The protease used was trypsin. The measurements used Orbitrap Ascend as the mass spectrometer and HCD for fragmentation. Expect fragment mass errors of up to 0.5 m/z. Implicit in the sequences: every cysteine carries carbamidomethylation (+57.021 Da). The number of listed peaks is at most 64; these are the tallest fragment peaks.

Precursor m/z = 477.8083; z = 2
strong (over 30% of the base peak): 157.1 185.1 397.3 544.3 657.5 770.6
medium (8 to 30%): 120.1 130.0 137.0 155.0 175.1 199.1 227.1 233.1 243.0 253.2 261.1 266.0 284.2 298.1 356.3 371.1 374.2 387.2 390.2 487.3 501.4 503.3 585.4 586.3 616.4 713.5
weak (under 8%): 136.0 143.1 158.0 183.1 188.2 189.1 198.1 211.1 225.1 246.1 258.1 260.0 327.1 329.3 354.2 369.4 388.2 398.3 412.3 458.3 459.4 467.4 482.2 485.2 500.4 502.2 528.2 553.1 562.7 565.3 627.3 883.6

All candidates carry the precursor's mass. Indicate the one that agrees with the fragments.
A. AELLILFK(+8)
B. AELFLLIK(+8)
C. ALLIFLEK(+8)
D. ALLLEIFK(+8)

Option C.

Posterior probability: 0.99
Fragment annotation: 155.0 (y1), 284.2 (y2), 397.3 (y3), 544.3 (y4), 657.5 (y5), 329.3 (y5 2+), 770.6 (y6), 883.6 (y7), 185.1 (b2), 298.1 (b3), 137.0 (y1-H2O), 157.1 (a2), 120.1 (immonium F), 398.3 (y3 iso1)